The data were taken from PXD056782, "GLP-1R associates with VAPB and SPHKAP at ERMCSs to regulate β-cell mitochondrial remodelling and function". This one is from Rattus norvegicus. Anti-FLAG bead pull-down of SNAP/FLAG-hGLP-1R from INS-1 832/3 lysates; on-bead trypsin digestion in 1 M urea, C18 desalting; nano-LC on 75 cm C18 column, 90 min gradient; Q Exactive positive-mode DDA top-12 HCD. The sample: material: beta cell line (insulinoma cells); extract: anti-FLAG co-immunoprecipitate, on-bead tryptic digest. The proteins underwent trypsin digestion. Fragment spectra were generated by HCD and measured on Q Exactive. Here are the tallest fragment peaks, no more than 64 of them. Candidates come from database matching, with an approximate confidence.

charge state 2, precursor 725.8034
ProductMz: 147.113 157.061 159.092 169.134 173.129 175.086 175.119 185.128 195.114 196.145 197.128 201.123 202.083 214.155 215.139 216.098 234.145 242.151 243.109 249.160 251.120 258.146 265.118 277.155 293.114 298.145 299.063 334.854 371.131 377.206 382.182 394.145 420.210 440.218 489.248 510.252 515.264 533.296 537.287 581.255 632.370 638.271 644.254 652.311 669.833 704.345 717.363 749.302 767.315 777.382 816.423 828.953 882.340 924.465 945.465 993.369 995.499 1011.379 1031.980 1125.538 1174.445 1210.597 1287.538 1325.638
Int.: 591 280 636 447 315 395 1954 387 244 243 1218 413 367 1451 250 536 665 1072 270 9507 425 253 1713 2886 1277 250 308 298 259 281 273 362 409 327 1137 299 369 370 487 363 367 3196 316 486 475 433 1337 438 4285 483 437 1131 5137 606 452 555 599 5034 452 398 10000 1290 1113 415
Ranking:
1. YLYEDEGCW[+15.9949]TR (confidence 70%)
Measured neutral mass: 1449.592 Da
Ion assignments: 159.092 immonium W, 175.119 y1, 249.160 a2, 265.118 int(YE-CO), 277.155 b2, 293.114 int(YE), 440.218 b3, 581.255 y4, 638.271 y5, 749.302 y6-H2O, 767.315 y6, 882.340 y7, 993.369 y8-H2O, 1011.379 y8, 1174.445 y9, 1287.538 y10